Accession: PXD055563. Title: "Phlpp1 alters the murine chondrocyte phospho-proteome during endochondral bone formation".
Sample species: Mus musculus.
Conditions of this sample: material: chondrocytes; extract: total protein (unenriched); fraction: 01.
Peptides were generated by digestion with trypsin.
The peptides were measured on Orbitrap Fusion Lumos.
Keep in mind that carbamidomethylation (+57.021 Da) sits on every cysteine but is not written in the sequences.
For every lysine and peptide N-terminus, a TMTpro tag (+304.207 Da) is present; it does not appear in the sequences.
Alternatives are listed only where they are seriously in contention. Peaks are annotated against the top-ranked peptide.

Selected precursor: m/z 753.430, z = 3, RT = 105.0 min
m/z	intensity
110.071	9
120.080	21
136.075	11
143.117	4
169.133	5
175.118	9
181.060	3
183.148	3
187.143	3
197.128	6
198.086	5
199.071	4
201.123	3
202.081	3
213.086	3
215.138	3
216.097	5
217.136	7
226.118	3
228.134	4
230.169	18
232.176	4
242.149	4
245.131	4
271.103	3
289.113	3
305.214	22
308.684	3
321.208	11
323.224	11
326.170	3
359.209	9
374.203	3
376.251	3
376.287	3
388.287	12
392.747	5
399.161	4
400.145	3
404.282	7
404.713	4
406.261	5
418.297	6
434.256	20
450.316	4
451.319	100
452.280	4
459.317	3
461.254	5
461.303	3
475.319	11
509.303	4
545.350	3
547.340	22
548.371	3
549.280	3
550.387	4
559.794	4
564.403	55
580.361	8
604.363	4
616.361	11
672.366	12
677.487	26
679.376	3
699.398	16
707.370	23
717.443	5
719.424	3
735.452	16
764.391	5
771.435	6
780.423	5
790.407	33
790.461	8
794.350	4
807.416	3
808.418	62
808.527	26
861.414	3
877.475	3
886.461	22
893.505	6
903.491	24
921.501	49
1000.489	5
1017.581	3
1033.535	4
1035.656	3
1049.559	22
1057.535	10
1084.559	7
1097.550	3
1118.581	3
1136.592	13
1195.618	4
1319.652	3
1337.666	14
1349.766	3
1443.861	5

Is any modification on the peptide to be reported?
The answer is no.

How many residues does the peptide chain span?
It contains 15 residues.

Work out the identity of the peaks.
y1: 451.319
y2: 564.403
y3: 677.487
y4: 808.527
y7: 1035.656
b1: 434.256
b2: 547.340
b3: 707.370
b4: 808.418
b5: 921.501
b6: 1049.559
b7: 1136.592
b10: 1337.666
b4-H2O: 790.407
b5-H2O: 903.491
b7-H2O: 1118.581
b10-H2O: 1319.652
a1: 406.261
a3: 679.376
a4: 780.423
a5: 893.505
internal-TI-CO: 187.143
internal-TI-H2O: 197.128
internal-QS-H2O: 198.086
internal-SGG: 202.081
internal-TI: 215.138
internal-QS: 216.097
internal-IM-CO: 217.136
internal-GGI: 228.134
internal-IQ: 242.149
internal-IM: 245.131
internal-SSGG: 289.113
cleaved tag: 305.214

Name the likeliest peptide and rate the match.
EICTIQSSGGIMLLK
Match probability: 99%
Alternatives: none close
Likely interfering peptide: FGYVDFESAEDLEK (3+), giving b2 509.303, y2 580.361, b3 672.366, b4 771.435, b5 886.461, b6 1033.535